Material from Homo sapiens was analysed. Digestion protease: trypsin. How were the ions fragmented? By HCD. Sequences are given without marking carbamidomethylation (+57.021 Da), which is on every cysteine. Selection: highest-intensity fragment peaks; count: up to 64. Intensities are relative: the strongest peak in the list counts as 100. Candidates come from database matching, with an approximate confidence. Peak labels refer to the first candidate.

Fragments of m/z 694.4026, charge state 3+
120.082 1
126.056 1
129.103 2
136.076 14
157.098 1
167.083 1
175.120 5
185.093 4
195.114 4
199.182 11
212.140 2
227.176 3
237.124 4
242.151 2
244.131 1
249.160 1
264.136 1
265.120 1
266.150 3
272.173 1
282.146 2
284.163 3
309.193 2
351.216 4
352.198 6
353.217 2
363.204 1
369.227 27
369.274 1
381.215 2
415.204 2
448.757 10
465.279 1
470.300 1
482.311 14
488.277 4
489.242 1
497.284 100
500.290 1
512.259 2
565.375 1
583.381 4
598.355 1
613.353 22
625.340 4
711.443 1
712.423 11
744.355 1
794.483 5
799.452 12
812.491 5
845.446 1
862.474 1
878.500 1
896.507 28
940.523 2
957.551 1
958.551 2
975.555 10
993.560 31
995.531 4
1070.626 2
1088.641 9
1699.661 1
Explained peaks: 175.120 (y1 +R) | 272.173 (y2 +P) | 369.227 (y3 +P) | 482.311 (y4 +L) | 613.353 (y5 +M) | 712.423 (y6 +V) | 799.452 (y7 +S) | 896.507 (y8 +P) | 448.757 (y8^2) | 993.560 (y9 +P) | 497.284 (y9^2) | 227.176 (b2 +LL) | 470.300 (b4 +DK) | 583.381 (b5 +L) | 711.443 (b6 +Q) | 812.491 (b7 +T) | 975.555 (b8 +Y) | 488.277 (b8^2) | 1088.641 (b9 +L) | 351.216 (y3-H2O) | 352.198 (y3-NH3) | 878.500 (y8-H2O) | 565.375 (b5-H2O) | 794.483 (b7-H2O) | 957.551 (b8-H2O) | 1070.626 (b9-H2O) | 199.182 (a2) | 157.098 (int(PS-CO)) | 167.083 (int(PS-H2O)) | 185.093 (int(PS)) | 195.114 (int(PP)) | 237.124 (int(TY-CO)) | 242.151 (int(LQ)) | 244.131 (int(DK)) | 264.136 (int(PPS-H2O)) | 265.120 (int(TY)) | 266.150 (int(PSV-H2O)) | 282.146 (int(PPS)) | 284.163 (int(PSV)) | 381.215 (int(PPSV)) | 415.204 (int(PSVM)) | 512.259 (int(PPSVM)) | 625.340 (int(PPSVML)) | 136.076 (imm(Y))
Call: LLDKLQTYLPPSVMLPPR (almost certain)
Calculated monoisotopic mass: 2080.1755 Da
Error: +5.0 ppm
Matched intensity: 93%
Protein: WD repeat-containing protein 26 (WDR26, Q9H7D7)
Protein positions: 282-299
Protein's organism: Homo sapiens
Observed mass: 2080.186 Da